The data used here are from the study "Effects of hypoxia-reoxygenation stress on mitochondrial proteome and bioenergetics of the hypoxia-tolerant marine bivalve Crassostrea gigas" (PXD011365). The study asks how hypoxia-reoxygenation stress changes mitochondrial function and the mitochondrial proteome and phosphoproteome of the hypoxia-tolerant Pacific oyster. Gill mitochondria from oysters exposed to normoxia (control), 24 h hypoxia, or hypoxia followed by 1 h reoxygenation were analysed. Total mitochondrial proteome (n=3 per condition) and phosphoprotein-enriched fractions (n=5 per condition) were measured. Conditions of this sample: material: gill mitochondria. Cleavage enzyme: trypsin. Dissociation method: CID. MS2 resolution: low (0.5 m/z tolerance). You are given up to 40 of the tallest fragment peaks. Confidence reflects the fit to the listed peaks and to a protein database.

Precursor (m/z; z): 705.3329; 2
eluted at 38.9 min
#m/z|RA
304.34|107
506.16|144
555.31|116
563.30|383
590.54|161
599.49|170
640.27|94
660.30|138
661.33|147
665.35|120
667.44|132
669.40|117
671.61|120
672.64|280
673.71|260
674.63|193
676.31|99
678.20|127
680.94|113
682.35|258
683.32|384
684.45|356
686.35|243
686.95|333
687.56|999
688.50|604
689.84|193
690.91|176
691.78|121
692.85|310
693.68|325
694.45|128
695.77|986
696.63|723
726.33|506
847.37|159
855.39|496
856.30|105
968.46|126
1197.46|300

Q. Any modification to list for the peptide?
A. No modification to report.

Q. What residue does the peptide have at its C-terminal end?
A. Arginine, symbol R.

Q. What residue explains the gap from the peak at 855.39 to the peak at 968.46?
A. Observed 113.07, residue mass 113.08, matched to leucine or isoleucine (L/I).

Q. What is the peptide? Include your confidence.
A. LVNDLEYGSDER 0.99

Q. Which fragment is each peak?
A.
y2 304.34
y4 506.16
y5 563.30
y6 726.33
y7 855.39
y8 968.46
y10 1197.46
y10^2 599.49
b5 555.31
b7 847.37
b6-NH3 667.44
y7 M+1 856.30

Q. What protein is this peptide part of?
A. G8 domain-containing protein (A0A8W8NM56), residues 997 to 1008.

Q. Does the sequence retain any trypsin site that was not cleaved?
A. There are none.

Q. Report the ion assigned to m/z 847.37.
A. m/z 847.37 is due to b7, that is, the first 7 residues (LVNDLEY), charge 1+.

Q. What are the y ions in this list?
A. y2, y4, y5, y6, y7, y8 and y10.